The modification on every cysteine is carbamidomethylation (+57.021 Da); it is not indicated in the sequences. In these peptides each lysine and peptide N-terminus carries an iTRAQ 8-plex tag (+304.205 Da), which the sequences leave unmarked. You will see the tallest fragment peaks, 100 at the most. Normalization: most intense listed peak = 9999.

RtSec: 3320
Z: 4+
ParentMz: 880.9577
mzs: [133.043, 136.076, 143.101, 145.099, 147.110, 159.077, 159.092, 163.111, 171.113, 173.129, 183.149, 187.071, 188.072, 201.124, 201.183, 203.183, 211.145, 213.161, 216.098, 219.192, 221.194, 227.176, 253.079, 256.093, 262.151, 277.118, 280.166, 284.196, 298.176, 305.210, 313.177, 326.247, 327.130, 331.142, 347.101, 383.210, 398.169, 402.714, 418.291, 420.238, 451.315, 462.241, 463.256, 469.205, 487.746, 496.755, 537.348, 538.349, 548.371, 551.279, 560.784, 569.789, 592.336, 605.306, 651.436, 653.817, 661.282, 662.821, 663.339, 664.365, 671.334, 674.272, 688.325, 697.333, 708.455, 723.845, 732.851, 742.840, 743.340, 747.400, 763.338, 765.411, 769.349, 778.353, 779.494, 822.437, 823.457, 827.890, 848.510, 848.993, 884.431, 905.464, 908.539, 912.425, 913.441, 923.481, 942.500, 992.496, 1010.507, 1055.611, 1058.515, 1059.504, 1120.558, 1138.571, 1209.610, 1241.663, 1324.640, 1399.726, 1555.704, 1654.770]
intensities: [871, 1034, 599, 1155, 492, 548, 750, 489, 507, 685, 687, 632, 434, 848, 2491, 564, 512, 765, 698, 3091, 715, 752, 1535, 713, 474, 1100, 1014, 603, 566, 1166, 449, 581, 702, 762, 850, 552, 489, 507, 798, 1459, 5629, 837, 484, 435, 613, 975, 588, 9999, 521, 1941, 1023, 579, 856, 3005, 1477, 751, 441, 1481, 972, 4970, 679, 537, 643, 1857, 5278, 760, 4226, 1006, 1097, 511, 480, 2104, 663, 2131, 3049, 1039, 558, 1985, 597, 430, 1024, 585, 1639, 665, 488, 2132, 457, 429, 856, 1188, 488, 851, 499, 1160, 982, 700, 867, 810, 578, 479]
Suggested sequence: N(+0.98)MITGTSQADCAVLIVAAGTGEFEAGISK (confidence 0.99)
Observed mass: 3519.802 Da
Labelled peaks:
ion	m/z
immonium C(cam)	133.043
int TG	159.077
int AV	171.113
int IS-CO	173.129
int AD	187.071
int IS	201.124
int VL	213.161
int SQ	216.098
int LI	227.176
int EF	277.118
int AVL	284.196
intact tag	305.210
int CAV	331.142
int ADC	347.101
b1	420.238
y1	451.315
y2	538.349
b2	551.279
y3	651.436
y10-NH3 2+	663.339
b3	664.365
y4	708.455
b4-H2O	747.400
b4	765.411
y5	779.494
b5	822.437
b6-H2O	905.464
y6	908.539
b6	923.481
b7-H2O	992.496
b7	1010.507
y7	1055.611
b8-H2O	1120.558
b8	1138.571
b9	1209.610
y9	1241.663
b10	1324.640
y11	1399.726
b12	1555.704
b13	1654.770

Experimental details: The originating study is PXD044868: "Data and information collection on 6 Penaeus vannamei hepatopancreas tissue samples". Species sampled: Penaeus vannamei. Experimental condition: material: hepatopancreas; treatment: white spot syndrome virus infection; time: 12 h post infection. The proteins were cleaved with trypsin. The instrument used was Q Exactive HF.